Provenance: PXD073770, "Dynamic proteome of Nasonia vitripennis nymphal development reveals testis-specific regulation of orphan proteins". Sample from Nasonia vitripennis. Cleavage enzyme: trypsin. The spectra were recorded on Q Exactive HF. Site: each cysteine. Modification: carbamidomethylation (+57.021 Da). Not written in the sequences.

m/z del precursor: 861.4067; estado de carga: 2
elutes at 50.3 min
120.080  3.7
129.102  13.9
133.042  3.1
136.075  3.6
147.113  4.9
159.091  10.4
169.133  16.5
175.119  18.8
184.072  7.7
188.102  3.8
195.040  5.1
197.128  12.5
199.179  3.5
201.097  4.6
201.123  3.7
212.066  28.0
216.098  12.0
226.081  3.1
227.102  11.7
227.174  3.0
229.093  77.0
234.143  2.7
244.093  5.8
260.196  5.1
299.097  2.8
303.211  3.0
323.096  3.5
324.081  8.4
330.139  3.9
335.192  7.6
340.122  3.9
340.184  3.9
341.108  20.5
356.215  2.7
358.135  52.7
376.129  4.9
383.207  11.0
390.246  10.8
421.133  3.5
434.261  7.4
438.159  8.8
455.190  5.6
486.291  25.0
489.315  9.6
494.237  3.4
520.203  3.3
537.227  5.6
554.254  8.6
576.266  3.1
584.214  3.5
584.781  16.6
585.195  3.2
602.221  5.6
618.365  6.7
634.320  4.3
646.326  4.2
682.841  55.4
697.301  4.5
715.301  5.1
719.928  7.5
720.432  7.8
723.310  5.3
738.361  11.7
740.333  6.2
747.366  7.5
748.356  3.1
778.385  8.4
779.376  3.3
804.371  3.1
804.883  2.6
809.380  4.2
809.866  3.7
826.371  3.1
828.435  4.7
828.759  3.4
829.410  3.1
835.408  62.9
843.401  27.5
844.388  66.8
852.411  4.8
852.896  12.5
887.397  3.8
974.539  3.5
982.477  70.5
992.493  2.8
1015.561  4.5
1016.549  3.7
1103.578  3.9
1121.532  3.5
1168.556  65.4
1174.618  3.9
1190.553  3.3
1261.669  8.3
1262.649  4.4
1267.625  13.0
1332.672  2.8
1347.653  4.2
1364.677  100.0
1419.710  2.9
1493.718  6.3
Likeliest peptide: NNEPVWFGCEVSKR, secure
Modifications: only the fixed ones
Precursor mass error: -0.2 ppm
Share of listed intensity explained: 69%
From protein: Bleomycin hydrolase (100117484, A0A7M7H9Q7)
Taxon: Nasonia vitripennis
Order not fixed by the main ion series: C9-E10
Peak labels: y1 at 175.119, y2 at 303.211, y3 at 390.246, y4 at 489.315, y6 at 778.385, y7 at 835.408, y8 at 982.477, y9 at 1168.556, y9^2+ at 584.781, y10 at 1267.625, y10^2+ at 634.320, y11 at 1364.677, y11^2+ at 682.841, y12 at 1493.718, y12^2+ at 747.366, b2 at 229.093, b3 at 358.135, b4 at 455.190, b5 at 554.254, b6 at 740.333, b7 at 887.397, y9-NH3^2+ at 576.266, y11-NH3 at 1347.653, y12-H2O^2+ at 738.361, b2-NH3 at 212.066, b3-H2O at 340.122, b3-NH3 at 341.108, b4-NH3 at 438.159, b5-NH3 at 537.227, b6-NH3 at 723.310, a2 at 201.097, a3 at 330.139, precursor-NH3^2+ at 852.896, int PV-CO at 169.133, int PV at 197.128, int NE-CO at 216.098, int NE-H2O at 226.081, int EP at 227.102, int NE at 244.093, int PVW at 383.207, Imm-F at 120.080, Imm-C(cam) at 133.042, Imm-W at 159.091